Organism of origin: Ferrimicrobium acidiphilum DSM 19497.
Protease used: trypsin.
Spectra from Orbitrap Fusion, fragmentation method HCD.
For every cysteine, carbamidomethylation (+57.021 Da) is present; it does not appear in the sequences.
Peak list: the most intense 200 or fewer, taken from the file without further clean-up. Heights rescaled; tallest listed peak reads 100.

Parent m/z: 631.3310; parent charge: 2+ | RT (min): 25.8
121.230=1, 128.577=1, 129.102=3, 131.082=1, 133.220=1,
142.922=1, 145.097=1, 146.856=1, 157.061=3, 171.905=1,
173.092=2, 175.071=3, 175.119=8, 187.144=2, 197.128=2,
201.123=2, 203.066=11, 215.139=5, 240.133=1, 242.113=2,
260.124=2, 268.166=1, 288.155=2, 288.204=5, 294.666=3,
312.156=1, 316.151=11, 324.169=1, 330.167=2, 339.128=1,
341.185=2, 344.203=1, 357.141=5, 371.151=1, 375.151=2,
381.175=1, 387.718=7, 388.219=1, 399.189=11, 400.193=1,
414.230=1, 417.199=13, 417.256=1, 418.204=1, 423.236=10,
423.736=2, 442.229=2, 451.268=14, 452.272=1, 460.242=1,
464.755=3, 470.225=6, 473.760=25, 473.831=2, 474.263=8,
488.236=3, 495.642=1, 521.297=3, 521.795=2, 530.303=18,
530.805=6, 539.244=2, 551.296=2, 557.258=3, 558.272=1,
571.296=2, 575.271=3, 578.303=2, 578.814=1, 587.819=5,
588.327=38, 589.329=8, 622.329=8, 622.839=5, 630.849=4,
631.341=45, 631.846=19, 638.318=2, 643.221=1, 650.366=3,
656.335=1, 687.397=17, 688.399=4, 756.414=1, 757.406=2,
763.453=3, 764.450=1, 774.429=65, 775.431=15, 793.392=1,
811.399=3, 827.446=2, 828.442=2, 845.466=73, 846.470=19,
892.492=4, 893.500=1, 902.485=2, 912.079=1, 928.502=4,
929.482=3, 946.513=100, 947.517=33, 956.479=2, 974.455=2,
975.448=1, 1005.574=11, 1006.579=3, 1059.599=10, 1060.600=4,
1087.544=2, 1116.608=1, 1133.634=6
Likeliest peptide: SDITASVHYLR, firm
Chemical formula: C55H88N16O18 | Theoretical neutral mass: 1260.6463 Da | Error: +0.9 ppm | Intensity explained: 79% | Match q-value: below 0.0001 | Protein: DUF3501 family protein (FEAC_15370, A0A0D8FU05) | Residues: 140-150 | Protein's organism: Ferrimicrobium acidiphilum | Neutral mass: 1260.647 Da | Residues the ladder does not order: none
Explained peaks:
* 145.097 = TA-CO internal
* 173.092 = TA internal
* 175.071 = a2
* 175.119 = y1
* 187.144 = IT-CO internal
* 197.128 = IT-H2O internal
* 203.066 = b2
* 215.139 = IT internal
* 242.113 = TAS-H2O internal
* 260.124 = TAS internal
* 288.155 = a3
* 288.204 = y2
* 312.156 = DIT-H2O internal
* 316.151 = b3
* 324.169 = SVH internal
* 330.167 = DIT internal
* 344.203 = y5++
* 387.718 = y6++
* 388.219 = y6++ iso1
* 399.189 = b4-H2O
* 400.193 = b4-H2O iso1
* 414.230 = y7-H2O++
* 417.199 = b4
* 418.204 = b4 iso1
* 423.236 = y7++
* 423.736 = y7++ iso1
* 451.268 = y3
* 452.272 = y3 iso1
* 460.242 = a5
* 464.755 = y8-H2O++
* 470.225 = b5-H2O
* 473.760 = y8++
* 474.263 = y8++ iso1
* 488.236 = b5
* 521.297 = y9-H2O++
* 521.795 = y9-H2O++ iso1
* 530.303 = y9++
* 530.805 = y9++ iso1
* 557.258 = b6-H2O
* 571.296 = y4-NH3
* 575.271 = b6
* 578.814 = y10-H2O++
* 587.819 = y10++
* 588.327 = y4
* 589.329 = y4 iso1
* 622.329 = p-H2O++
* 687.397 = y5
* 688.399 = y5 iso1
* 756.414 = y6-H2O
* 757.406 = y6-NH3
* 774.429 = y6
* 775.431 = y6 iso1
* 793.392 = b8-H2O
* 811.399 = b8
* 845.466 = y7
* 846.470 = y7 iso1
* 928.502 = y8-H2O
* 929.482 = y8-NH3
* 946.513 = y8
* 947.517 = y8 iso1
* 974.455 = b9
* 1059.599 = y9
* 1060.600 = y9 iso1
* 1087.544 = b10